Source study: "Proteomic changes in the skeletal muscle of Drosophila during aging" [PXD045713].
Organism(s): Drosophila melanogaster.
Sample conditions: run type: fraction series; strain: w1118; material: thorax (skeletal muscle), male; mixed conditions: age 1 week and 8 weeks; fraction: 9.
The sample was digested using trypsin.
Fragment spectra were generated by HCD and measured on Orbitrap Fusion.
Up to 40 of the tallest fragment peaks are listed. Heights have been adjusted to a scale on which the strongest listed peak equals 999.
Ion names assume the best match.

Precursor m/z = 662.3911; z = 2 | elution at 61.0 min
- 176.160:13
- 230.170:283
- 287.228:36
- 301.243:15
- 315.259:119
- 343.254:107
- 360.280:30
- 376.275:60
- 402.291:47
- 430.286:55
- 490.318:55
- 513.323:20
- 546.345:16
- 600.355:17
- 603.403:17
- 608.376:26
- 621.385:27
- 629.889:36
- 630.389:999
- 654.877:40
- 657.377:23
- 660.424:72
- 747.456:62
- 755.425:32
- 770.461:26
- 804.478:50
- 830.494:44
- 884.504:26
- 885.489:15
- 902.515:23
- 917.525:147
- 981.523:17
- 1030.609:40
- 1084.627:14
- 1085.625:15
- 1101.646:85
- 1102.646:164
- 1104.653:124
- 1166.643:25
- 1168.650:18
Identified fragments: 630.389 (prec-CH4SO++), 230.170 (tag ion), 917.525 (y7-CH4SO), 315.259 (a1), 343.254 (b1), 660.424 (y4), 747.456 (y5), 376.275 (y1), 430.286 (b2), 490.318 (y2), 402.291 (a2), 830.494 (y6-CH4SO), 884.504 (b7-CH4SO), 770.461 (b6-CH4SO), 657.377 (b5-CH4SO), 513.323 (b3-CH4SO), 600.355 (b4-CH4SO), 981.523 (y7), 603.403 (y3)
Call: [+229.1629]-ISM[+15.9949]SGLNK[+229.1629]
Match probability: 99%
Chemical formula: C51[13C]8H104N12[15N]2O17S
Calculated mass: 1322.7634 Da
Error: +3.2 ppm
Intensity explained: 72%
Bonds covered: 7 of 7
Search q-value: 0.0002
Protein match: Aspartate aminotransferase, cytoplasmic (Got1, Q8IHB4)
Position in protein: 412-419
Organism: Drosophila melanogaster
Neutral mass: 1322.768 Da
Order taken from the database: none